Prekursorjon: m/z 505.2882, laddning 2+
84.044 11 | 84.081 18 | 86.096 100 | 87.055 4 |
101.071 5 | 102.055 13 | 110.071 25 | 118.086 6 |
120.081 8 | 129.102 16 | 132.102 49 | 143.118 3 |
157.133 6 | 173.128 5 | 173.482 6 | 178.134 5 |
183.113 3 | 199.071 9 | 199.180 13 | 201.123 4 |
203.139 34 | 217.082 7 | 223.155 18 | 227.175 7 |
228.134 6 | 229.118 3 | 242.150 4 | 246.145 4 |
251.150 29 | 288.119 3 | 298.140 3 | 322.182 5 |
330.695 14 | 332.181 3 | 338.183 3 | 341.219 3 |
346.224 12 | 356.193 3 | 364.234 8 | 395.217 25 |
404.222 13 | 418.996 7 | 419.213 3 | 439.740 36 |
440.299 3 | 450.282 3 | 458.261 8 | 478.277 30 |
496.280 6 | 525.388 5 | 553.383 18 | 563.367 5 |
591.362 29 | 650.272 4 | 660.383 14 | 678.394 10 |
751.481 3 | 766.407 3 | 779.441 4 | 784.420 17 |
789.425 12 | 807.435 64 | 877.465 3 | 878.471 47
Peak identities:
86.10,imm L/I
807.44,b7
132.10,y1
878.47,b8
439.74,b8^2
203.14,y2
478.28,b4
251.15,b2
591.36,b5
395.22,b7-H2O^2
110.07,imm H
223.16,a2
660.38,b6-H2O
330.70,b6-H2O^2
199.18,internal LL-CO
102.06,imm E
404.22,b7^2
789.43,b7-H2O
346.22,b3-H2O
84.04,imm E-H2O
678.39,b6
199.07,internal SE-H2O
364.23,b3
217.08,internal SE
227.18,internal LL
228.13,internal LN
496.28,precursor-H2O^2
173.13,internal IS-CO
563.37,a5
201.12,internal IS
87.06,imm N
779.44,a7
419.21,y4
341.22,internal LLN
183.11,internal IS-H2O
332.18,y3
288.12,internal SEA
450.28,a4
Leading candidate: HLLNISEAL
Match probability: 0.99
PTMs: none; Chemical formula: C45H76N12O14; Precursor mass error: +1.4 ppm; Intensity explained: 80%; Bonds covered: 7 of 8; Measured neutral mass: 1008.562 Da; Order taken from the database: H1-L2
Looks chimeric with: RILGIPTQL (2+), giving b4 440.30, y4 458.26, b5 553.38, b7 751.48

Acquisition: Taxonomy: Homo sapiens. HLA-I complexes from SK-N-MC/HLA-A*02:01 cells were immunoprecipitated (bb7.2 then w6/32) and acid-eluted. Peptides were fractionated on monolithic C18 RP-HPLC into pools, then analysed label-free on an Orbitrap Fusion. Conditions of this sample: run type: fraction series; strain: SK-N-MC expressing HLA-A*02:01; material: cells; health: Ewing sarcoma; treatment: interferon gamma; dose: 100 IU/mL; time: 24 h; extract: HLA class I peptides (bb7.2 immunoprecipitation); fraction: 6. The samples were not digested with a protease. Instrument = Orbitrap Fusion; fragmentation = HCD.